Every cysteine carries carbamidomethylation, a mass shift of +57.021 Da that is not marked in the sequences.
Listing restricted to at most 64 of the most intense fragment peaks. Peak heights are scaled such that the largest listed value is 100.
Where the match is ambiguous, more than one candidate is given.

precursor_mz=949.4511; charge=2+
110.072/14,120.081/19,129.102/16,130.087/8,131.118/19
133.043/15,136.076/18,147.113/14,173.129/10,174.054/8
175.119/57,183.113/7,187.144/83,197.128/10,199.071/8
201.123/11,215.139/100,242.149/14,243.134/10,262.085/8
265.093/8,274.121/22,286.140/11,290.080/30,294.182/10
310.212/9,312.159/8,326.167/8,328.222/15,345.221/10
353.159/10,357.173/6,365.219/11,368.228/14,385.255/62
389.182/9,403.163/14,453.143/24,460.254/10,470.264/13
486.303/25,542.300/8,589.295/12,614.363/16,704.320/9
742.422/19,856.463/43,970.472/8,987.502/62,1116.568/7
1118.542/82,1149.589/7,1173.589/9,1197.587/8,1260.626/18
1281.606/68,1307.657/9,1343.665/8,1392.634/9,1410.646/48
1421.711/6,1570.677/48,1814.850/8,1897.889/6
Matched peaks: 133.043 [immonium C(cam)], 136.076 [immonium Y], 175.119 [y1], 187.144 [a2], 197.128 [b2-H2O], 215.139 [b2], 262.085 [internal CE-CO], 274.121 [internal LC], 290.080 [internal CE], 310.212 [b3-H2O], 328.222 [b3], 368.228 [y3-NH3], 385.255 [y3], 403.163 [internal LCE], 453.143 [internal CEY], 486.303 [y4], 614.363 [y5], 742.422 [y6], 856.463 [y7], 970.472 [y8-NH3], 987.502 [y8], 1118.542 [y9], 1281.606 [y10], 1392.634 [y11-H2O], 1410.646 [y11], 1570.677 [y12], 1897.889 [p]
Best hit: TLLCEYMMNQQTPLR
ID confidence: 0.99
Lower-ranked matches: none in contention
Formula: C80H132N22O25S3
Calculated mass: 1896.8896 Da
Bonds covered: 12 of 14
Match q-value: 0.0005
Stretches of unproven order: T1-L2, P13-L14

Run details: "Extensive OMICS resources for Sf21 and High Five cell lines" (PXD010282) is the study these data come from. Organisms in this study: Spodoptera frugiperda and Trichoplusia ni. Recorded for this sample: strain: Sf21; material: cells; extract: tryptic peptides, high pH reversed-phase prefractionated; method: MaxQuant Andromeda peak list, HCD FTMS. Enzymatic digestion was performed using trypsin. These are deconvoluted peaks, so an ion of higher charge, the precursor included, can appear at its 1+ m/z.